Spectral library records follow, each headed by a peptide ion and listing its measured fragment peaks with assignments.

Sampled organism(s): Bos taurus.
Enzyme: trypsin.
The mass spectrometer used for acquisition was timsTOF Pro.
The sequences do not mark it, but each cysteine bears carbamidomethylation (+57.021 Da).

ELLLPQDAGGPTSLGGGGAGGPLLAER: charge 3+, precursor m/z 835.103
-----
349.7147/8 = y6++
356.2158/56 = b3
375.1948/13 = y3
469.2885/13
469.3016/34 = b4
527.7806/11 = y12++
541.8887/8
556.2899/19 = y13++
596.8035/10
598.3295/8
612.8314/10 = y14++
631.8207/11
687.8602/11
697.3647/11
698.4074/22 = y6
724.3247/7
727.9121/8
755.4331/13 = y7
775.3400/20
782.9003/16
793.3486/12
812.3680/15
812.4552/100 = y8
828.4190/7
850.4034/7
880.4656/12 = b8
883.4927/25 = y9
906.4244/17
924.4242/10
937.4930/18 = b9
941.5123/9
994.5180/11 = b10
997.5374/17 = y11
1009.5080/12
1054.5557/34 = y12
1111.5779/50 = y13
1223.5554/10
1621.8215/28
2035.0033/80 = y23
2506.1624/37
-----
Probability: 99%

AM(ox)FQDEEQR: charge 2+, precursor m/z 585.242
-----
219.0777/20 = b2
269.1216/15
325.0451/15
325.1471/13
337.0826/21
352.7343/13
407.7381/15
423.1592/14
436.2484/15
477.7002/13
480.7271/25
507.1753/14
512.7216/13
513.6786/16
517.2618/18
520.1517/23
529.1839/15
532.2989/17
532.7845/16
540.7158/16 = y8-H2O++
546.1045/15
548.7537/16
549.7105/13
553.7940/18
561.2597/20 = y4
562.2855/16
570.2564/18
575.7409/20
576.1781/17
593.2352/13
615.2337/19
676.2857/22 = y5
727.4027/20
746.3263/13
801.3834/19
804.3411/33 = y6
849.2680/16
916.3622/18
951.4142/100 = y7
952.3934/21
-----
Probability: 99%

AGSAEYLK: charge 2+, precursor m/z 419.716
-----
242.1329/31
269.8022/22
275.7962/22
282.1092/12
284.0856/37
287.1509/18
288.1150/16
294.8498/17
370.0782/27
375.1953/25 = y7-H2O++
393.2259/16
398.1646/24 = b5-H2O
408.2076/20
423.2585/48 = y3
430.2243/18
432.2200/22
451.1732/23
459.2637/76
473.1701/14
490.1920/54
491.2461/12
501.2336/35
534.2390/13
551.2359/12
553.3026/22
588.3105/100
591.7216/11
594.2838/20
621.2744/26
623.3375/75 = y5
633.3256/18
675.3452/94
693.3649/13
710.3489/32
710.3755/45 = y6
726.3622/19
749.3671/23
749.3881/18 = y7-H2O
750.3817/17 = y7-NH3
767.3829/84 = y7
-----
Probability: 98%

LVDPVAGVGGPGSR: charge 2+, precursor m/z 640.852
-----
249.1027/3
328.1871/16 = b3
337.6107/3
340.1478/6
375.2351/3
383.1913/9 = int DPVA
416.2217/4 = y4
440.2133/5
473.2441/4 = y5
482.7042/3
486.2541/3
494.2374/3
501.1425/4
517.7134/3
525.3135/3
530.2625/19 = y6
534.7723/8 = y12++
535.2725/11
563.2731/3
566.9577/4
574.7884/3
577.7364/3
595.3394/6 = b6
602.3910/3
614.7201/3
614.8393/6
615.3533/5
615.8848/3
629.3210/5
668.3907/4
686.3557/49 = y8
751.4289/5 = b8
757.3910/44 = y9
853.9293/3
856.4528/15 = y10
860.3798/3
953.5114/100 = y11
1068.5438/32 = y12
1279.4731/28
1452.7805/14
-----
Probability: 99%

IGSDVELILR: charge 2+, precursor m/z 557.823
-----
212.1831/4
260.1476/4
274.1192/4
288.2057/7 = y2
319.1352/4
323.8062/4
331.1322/6
359.1664/5
433.0432/5
439.7140/27
446.6548/5
465.1698/4
484.1851/5
488.1963/7
494.6595/4
507.7200/4
513.2480/4
514.3624/12 = y4
529.1008/4
541.1870/5
544.2559/5
547.2831/4
548.7058/4
548.8125/4 = precursor-H2O++
549.3314/5
549.6810/4
635.3071/5
643.4069/20 = y5
659.3591/4
701.1316/4
714.3625/4 = b7
737.8773/5
742.4744/41 = y6
840.4775/6 = y7-NH3
856.5280/5
857.5085/16 = y7
944.5371/27 = y8
983.5364/8 = y9-H2O
1001.5530/100 = y9
1041.4264/5
-----
Probability: 99%

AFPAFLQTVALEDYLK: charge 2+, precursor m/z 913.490
-----
260.1960/8 = y2
358.1615/11 = int LED
423.2597/9 = y3
429.2545/13
444.2192/6
496.2750/6
535.2709/9
538.1887/11
538.2834/7 = y4
540.2709/5
557.3035/4 = int PAFLQ
558.3049/11
619.3662/12
667.3235/12 = y5
695.3021/7
739.3974/7
757.3632/7
765.7858/7
780.7313/4
782.4216/7
814.2655/4
851.4479/27 = y7
877.9545/9 = y15++
878.9738/13
899.4894/5
904.9834/18 = precursor-NH3++
905.8589/5
906.3127/8
917.3046/8
932.5015/6 = y8-H2O
950.5084/11 = y8
993.4729/5
1018.5665/6 = a10
1046.5725/6 = b10
1051.5582/16 = y9
1053.5594/9
1180.6321/6
1181.6306/13
1292.7100/6 = y11
1607.8584/100 = y14
-----
Probability: 99%